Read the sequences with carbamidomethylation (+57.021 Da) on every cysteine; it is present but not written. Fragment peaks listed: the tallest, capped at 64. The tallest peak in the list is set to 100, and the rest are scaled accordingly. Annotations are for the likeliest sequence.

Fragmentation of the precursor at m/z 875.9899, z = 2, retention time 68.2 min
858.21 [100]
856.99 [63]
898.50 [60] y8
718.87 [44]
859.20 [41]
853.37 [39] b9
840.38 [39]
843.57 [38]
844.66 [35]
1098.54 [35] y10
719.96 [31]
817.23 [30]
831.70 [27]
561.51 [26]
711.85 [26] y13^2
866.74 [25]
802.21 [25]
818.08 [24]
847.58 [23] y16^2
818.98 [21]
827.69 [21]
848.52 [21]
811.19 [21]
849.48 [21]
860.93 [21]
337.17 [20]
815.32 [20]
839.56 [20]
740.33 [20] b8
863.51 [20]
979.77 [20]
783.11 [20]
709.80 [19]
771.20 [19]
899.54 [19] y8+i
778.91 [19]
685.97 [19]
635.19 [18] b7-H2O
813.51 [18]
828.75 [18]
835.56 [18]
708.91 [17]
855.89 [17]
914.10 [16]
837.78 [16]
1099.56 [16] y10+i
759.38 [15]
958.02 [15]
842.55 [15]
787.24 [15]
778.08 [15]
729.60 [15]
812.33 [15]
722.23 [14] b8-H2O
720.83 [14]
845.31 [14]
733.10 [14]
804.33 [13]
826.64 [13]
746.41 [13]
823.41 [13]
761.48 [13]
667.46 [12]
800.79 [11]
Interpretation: GISAPQVSIPDVNVNLK (confidence 0.55)
Observed mass: 1749.965 Da

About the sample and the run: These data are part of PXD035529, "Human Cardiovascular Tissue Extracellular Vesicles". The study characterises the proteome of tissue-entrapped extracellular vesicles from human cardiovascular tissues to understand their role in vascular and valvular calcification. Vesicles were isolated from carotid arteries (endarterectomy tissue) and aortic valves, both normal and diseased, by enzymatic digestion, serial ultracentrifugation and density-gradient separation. The sample: organism: Homo sapiens; material: aortic valve tissue extracellular vesicles. Protease: trypsin. Tandem mass spectra were obtained on Orbitrap Fusion Lumos by means of CID fragmentation. Fragment tolerance: 0.5 m/z.